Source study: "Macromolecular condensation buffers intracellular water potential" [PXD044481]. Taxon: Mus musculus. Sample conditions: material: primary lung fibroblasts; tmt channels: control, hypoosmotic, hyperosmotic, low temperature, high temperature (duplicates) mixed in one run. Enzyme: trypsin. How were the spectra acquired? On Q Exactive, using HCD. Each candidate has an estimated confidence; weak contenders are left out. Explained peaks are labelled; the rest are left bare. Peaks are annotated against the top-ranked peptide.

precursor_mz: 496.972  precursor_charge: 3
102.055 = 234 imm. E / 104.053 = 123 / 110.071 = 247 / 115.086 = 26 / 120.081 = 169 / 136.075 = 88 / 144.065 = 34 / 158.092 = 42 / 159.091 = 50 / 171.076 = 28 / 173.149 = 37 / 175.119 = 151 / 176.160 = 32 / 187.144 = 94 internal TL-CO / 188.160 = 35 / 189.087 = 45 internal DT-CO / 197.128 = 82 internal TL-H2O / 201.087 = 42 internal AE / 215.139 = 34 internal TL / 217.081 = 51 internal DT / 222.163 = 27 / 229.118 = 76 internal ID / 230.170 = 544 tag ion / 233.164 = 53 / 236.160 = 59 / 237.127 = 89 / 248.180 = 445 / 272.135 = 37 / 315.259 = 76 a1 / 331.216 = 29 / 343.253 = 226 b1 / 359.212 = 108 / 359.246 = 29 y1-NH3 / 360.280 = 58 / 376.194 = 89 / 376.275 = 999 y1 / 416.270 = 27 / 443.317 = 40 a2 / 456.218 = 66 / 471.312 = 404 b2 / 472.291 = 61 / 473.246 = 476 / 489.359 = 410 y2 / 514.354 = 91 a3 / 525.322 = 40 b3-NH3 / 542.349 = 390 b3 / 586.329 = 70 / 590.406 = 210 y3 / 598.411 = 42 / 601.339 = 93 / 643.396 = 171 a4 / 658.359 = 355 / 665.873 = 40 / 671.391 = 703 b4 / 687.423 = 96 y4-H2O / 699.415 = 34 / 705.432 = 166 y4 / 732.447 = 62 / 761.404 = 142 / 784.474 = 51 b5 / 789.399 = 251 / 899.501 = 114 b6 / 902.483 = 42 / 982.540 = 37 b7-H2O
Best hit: [+229.1629]-LQAEIDTLK[+229.1629]
Probability: 99%
Alternatives: -
Elemental formula: C61[13C]8H119N13[15N]2O20
Monoisotopic mass: 1487.8965 Da
Share of listed intensity explained: 59%
Bond coverage: 8 of 8
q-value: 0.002
Organism: Mus musculus
Measured neutral mass: 1487.894 Da
Likely co-fragmented peptide: [+229.1629]-ELEGMLLPSNR, 3+, precursor 496.61. Ions: y1 175.119, y3 376.194, y4 473.246, y5 586.329, b3 601.339, b4 658.359, y6 699.415, b5 789.399, b6 902.483